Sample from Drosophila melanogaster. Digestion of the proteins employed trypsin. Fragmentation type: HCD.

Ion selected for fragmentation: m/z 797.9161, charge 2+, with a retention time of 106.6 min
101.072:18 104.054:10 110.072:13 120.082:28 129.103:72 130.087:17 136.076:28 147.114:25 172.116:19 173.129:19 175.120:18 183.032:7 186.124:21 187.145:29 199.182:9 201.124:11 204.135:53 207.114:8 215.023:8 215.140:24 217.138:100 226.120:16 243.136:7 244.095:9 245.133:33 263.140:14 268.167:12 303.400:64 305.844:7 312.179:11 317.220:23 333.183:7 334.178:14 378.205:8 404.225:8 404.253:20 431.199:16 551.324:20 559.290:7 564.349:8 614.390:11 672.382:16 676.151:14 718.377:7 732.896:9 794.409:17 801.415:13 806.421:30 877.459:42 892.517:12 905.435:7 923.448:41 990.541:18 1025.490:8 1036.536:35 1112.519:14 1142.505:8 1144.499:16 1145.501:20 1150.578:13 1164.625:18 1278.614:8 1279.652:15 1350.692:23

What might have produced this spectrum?
MIADKIENEFSIGK, confident, 99%

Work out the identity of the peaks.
[(147.11, "y1"), (204.14, "y2"), (317.22, "y3"), (404.25, "y4"), (551.32, "y5"), (794.41, "y7"), (923.45, "y8"), (1036.54, "y9"), (1164.63, "y10"), (1279.65, "y11"), (1350.69, "y12"), (245.13, "b2"), (431.20, "b4"), (559.29, "b5"), (672.38, "b6"), (801.42, "b7"), (1278.61, "b11"), (129.10, "y1-H2O"), (130.09, "y1-NH3"), (186.12, "y2-H2O"), (905.44, "y8-H2O"), (217.14, "a2"), (173.13, "int(SI-CO)"), (201.12, "int(SI)"), (215.14, "int(IE-CO)"), (243.14, "int(IE)"), (244.10, "int(EN)"), (104.05, "imm. M"), (120.08, "imm. F")]

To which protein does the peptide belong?
L-2-hydroxyglutarate dehydrogenase, mitochondrial (L2HGDH, Q9VJ28), residues 442 to 455.

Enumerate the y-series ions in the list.
y1, y2, y3, y4, y5, y7, y8, y9, y10, y11 and y12.

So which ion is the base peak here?
The peak at m/z 217.138 is a2: the first 2 residues (MI), charge 1+, minus CO.

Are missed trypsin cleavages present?
After K5; 1 in total.